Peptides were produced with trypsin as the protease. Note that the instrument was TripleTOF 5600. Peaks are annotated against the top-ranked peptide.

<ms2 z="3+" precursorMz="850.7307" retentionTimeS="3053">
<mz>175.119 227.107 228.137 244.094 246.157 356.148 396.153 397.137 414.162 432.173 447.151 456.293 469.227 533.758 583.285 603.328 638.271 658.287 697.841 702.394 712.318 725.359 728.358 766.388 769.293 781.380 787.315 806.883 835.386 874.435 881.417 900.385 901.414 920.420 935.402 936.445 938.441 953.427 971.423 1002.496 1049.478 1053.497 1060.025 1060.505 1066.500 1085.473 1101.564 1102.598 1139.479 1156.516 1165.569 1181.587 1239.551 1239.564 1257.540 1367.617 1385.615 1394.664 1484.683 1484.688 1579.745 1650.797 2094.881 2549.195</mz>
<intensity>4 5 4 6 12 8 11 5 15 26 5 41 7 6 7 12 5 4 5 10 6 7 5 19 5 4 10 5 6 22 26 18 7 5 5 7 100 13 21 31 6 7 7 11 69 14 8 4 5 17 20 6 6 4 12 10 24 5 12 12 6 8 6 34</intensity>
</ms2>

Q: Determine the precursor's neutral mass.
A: Take the m/z, subtract 1.00728, multiply what remains by 3, and you get 2549.170 Da.

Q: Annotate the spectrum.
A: 938.441 -> y(8); 1066.500 -> y(9); 456.293 -> y(4); 1002.496 -> y(18)-H2O^2; 432.173 -> b(5); 881.417 -> y(7); 1385.615 -> b(14); 971.423 -> b(10); 1165.569 -> y(10); 766.388 -> y(6); 900.385 -> b(9); 1156.516 -> b(12); 414.162 -> b(5)-H2O; 1085.473 -> b(11); 953.427 -> b(10)-H2O; 1257.540 -> b(13); 1484.688 -> b(15); 246.157 -> y(2); 603.328 -> y(5); 702.394 -> y(6)-CH4SO; 787.315 -> b(8); 1367.617 -> b(14)-H2O; 356.148 -> int PEE; 1101.564 -> y(10)-CH4SO; 1650.797 -> y(15); 583.285 -> y(10)^2; 469.227 -> int PEEL; 1060.025 -> y(19)^2; 1239.551 -> b(13)-H2O; 1049.478 -> y(9)-NH3; 2094.881 -> b(20); 1579.745 -> y(14); 244.094 -> b(3); 533.758 -> y(9)^2; 769.293 -> b(8)-H2O; 1394.664 -> y(12); 920.420 -> y(8)-H2O; 1139.479 -> b(12)-NH3; 697.841 -> y(12)^2; 175.119 -> y(1); 781.380 -> y(14)-H2O^2

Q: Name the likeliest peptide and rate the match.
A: AGDSTPEELANATQVQGDYM[Oxidation]PIAR
Estimated confidence: secure, 99%

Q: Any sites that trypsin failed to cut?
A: None present.